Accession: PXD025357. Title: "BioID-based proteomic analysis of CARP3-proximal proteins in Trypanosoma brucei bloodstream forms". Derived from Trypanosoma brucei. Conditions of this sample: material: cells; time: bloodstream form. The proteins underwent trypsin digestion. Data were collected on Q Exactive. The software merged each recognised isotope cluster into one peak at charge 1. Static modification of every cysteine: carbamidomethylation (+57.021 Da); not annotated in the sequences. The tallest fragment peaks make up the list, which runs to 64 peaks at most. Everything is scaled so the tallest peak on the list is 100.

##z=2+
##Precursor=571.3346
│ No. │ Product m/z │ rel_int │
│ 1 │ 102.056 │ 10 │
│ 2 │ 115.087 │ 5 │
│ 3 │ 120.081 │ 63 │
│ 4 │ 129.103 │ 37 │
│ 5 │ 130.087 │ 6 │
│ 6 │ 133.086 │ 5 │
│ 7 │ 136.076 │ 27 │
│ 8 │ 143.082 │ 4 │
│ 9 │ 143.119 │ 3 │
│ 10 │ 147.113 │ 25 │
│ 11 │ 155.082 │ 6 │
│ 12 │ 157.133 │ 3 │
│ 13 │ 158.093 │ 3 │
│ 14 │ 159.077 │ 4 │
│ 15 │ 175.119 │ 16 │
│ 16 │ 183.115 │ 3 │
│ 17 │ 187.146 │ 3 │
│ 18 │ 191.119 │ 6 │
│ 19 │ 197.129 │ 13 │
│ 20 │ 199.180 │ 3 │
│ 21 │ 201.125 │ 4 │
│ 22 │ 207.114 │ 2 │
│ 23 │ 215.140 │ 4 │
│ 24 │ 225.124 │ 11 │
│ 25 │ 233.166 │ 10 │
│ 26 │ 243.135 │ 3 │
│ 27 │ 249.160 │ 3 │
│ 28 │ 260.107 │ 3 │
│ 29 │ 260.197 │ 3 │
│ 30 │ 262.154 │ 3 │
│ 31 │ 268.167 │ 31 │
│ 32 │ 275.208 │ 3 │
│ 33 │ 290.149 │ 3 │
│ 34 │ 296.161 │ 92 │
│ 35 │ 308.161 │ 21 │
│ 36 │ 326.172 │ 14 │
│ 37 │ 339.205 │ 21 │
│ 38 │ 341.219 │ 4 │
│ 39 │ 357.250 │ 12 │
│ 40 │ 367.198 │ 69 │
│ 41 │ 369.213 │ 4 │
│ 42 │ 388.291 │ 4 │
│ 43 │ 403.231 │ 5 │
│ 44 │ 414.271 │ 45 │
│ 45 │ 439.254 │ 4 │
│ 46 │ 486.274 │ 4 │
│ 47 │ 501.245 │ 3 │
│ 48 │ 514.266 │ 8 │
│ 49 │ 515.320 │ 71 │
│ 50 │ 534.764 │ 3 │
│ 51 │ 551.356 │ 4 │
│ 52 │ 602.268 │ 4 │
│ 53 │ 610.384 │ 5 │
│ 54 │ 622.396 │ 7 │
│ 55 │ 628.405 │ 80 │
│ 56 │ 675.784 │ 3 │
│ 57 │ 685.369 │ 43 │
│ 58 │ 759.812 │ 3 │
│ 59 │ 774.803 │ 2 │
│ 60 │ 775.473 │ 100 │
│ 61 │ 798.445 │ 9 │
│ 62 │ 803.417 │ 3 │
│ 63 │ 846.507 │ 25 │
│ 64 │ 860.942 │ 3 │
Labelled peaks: 147.113: y1 +K, 260.197: y2 +L, 357.250: y3 +P, 414.271: y4 +G, 515.320: y5 +T, 628.405: y6 +L, 775.473: y7 +F, 846.507: y8 +A, 225.124: b2 +(-17.03)-QL, 296.161: b3 +A, 367.198: b4 +A, 514.266: b5 +F, 129.103: y1-H2O, 130.087: y1-NH3, 249.160: y5-H2O 2+, 207.114: b2-H2O, 197.129: a2, 268.167: a3, 339.205: a4, 486.274: a5, 115.087: internal AA-CO, 143.082: internal AA, 155.082: internal GP, 159.077: internal TG, 187.146: internal LT-CO, 215.140: internal LT, 290.149: internal AAF, 369.213: internal LTGP, 120.081: imm F
Call: (-17.03)-QLAAFLTGPLK
Conf.: firm
Monoisotopic mass: 1140.6543 Da | Error: +0.3 ppm | Cleavages seen: 9 of 10 | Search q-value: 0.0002 | Protein's organism: Trypanosoma brucei | Precursor neutral mass: 1140.655 Da | Stretches of unproven order: Q1-L2